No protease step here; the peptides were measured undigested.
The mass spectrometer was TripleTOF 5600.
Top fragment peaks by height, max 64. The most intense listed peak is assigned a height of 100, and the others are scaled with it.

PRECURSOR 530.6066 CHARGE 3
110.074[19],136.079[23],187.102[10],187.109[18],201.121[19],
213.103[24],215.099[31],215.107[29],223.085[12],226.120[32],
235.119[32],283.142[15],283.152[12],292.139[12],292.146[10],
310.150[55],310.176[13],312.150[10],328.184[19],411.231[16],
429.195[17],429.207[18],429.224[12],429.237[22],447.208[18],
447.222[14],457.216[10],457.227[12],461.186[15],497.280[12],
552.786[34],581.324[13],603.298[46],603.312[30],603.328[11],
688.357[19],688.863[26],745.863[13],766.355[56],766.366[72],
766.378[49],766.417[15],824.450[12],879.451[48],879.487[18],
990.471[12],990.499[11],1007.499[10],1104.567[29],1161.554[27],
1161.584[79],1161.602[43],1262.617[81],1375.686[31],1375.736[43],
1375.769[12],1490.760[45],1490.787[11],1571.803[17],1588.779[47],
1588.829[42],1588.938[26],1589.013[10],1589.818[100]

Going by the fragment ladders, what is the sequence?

Taking the precursor at m/z 530.6066 with its charge of 3+, we get a neutral mass of 1588.798 Da.

The y series is read from the C-terminus and starts from water plus a proton (19.018):
y2 213.103: +194.085 = maybe G + H; order not shown
y3 310.150: +97.047 = P
y4 447.208: +137.058 = H
y 603.298: +156.090 = maybe R, or G + V; order not shown
y 766.366: +163.068 = Y
y 879.451: +113.085 = L/I
y 1007.499: +128.048 = Q
y 1104.567: +97.068 = P
y 1161.584: +57.017 = G
y 1262.617: +101.033 = T
Remainder from the last y ion to MH+: 327.19 = an open gap

Reading from the N-terminal end, the b series starts at a proton (1.007):
b2 215.099: +214.092 = maybe D + V; order not shown
b3 328.184: +113.085 = L/I
b4 429.237: +101.053 = T
b 824.450: +395.213 = an open gap

Together the steps give [gap 214.092]LTGPQLY[gap 156.090]HP[gap 194.085], with each open stretch written as its mass. Leu and Ile weigh the same, so both are written L.

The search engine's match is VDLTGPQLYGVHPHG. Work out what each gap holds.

214.092: VD, 214.095 by calculation
156.090: GV, 156.090 by calculation
194.085: HG, 194.080 by calculation
The peptide's calculated mass is 1588.800 Da.

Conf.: secure
Peaks accounted for:
213.103 → y2
310.150 → y3
447.208 → y4
603.298 → y6
766.366 → y7
879.451 → y8
1007.499 → y9
1104.567 → y10
552.786 → y10 2+
1161.584 → y11
1262.617 → y12
1375.736 → y13
688.357 → y13 2+
1490.760 → y14
745.863 → y14 2+
215.099 → b2
328.184 → b3
429.237 → b4
824.450 → b8
292.139 → y3-H2O
429.195 → y4-H2O
990.471 → y9-NH3
310.176 → b3-H2O
411.231 → b4-H2O
187.109 → a2
1589.818 → precursor
226.120 → int. PQ
235.119 → int. HP
283.142 → int. GPQ
457.216 → int. YGVH
110.074 → imm H
688.863 → y13 2+ M+1